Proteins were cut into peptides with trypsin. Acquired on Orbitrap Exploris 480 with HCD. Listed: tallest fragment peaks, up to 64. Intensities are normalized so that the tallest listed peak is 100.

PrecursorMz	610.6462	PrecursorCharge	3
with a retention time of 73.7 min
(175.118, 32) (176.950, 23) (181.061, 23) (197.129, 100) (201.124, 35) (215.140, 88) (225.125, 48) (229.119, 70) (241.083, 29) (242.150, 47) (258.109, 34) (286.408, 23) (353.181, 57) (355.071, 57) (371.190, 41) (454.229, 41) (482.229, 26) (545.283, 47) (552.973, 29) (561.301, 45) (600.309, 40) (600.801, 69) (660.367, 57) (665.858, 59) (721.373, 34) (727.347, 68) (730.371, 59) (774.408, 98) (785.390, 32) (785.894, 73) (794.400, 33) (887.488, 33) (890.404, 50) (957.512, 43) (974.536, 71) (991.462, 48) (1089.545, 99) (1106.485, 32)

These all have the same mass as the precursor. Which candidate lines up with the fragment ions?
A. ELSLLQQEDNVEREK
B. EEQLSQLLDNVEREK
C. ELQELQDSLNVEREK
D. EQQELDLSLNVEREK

Which one? C, ELQELQDSLNVEREK. Per candidate, the matched b and y ions number 4 for A, 4 for B, 11 for C and 6 for D.

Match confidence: 99%
Ion assignments: 561.301 (y4), 660.367 (y5), 774.408 (y6), 887.488 (y7), 974.536 (y8), 1089.545 (y9), 545.283 (y9^2), 665.858 (y11^2), 730.371 (y12^2), 794.400 (y13^2), 371.190 (b3), 957.512 (y8-NH3), 600.309 (y10-H2O^2), 600.801 (y10-NH3^2), 721.373 (y12-H2O^2), 785.390 (y13-H2O^2), 785.894 (y13-NH3^2), 225.125 (b2-H2O), 353.181 (b3-H2O), 482.229 (b4-H2O), 215.140 (a2), 201.124 (SL internal), 229.119 (VE internal), 242.150 (LQ internal), 258.109 (QE internal)